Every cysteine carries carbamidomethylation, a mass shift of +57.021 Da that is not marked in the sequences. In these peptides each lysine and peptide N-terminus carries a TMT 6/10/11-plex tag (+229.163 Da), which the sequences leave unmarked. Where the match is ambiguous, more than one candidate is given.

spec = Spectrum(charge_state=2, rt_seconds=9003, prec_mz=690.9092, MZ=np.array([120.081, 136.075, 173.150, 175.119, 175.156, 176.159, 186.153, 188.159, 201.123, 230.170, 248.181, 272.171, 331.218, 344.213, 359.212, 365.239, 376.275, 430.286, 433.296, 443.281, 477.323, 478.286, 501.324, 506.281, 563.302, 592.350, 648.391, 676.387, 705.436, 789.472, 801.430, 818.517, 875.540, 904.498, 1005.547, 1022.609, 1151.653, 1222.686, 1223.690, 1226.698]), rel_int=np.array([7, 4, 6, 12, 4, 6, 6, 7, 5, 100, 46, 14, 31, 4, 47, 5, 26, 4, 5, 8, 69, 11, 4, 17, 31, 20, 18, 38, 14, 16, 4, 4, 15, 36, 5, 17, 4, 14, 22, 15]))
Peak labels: {"tag ion": 230.170, "y2": 477.323, "b1": 359.212, "b4": 676.387, "b6": 904.498, "b3": 563.302, "a1": 331.218, "y1": 376.275, "y3": 592.350, "a4": 648.391, "b2": 506.281, "y7": 1022.609, "b5": 789.472, "y6": 875.540, "y4": 705.436, "a2": 478.286, "F immonium": 120.081, "b7": 1005.547, "y5": 818.517, "y4-H2O^2": 344.213}
Rank 1: EFGLIDTK
Assignment confidence: confident, 99%
Precursor mass error: -2.0 ppm | Explained intensity: 73% | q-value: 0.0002 | Organism: Homo sapiens | Precursor neutral mass: 1379.804 Da | Residues whose order the peaks leave open: none

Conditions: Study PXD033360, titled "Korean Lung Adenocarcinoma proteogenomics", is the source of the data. This sample is of Homo sapiens origin. The sample: material: lung tissue; clinical group: never-smoker lung adenocarcinoma without EGFR or ALK alteration; extract: tryptic peptides, high-pH reversed-phase fraction, global proteome; fraction: 19. The proteins underwent trypsin digestion. Mass spectrometer: Q Exactive. Fragmentation method: HCD.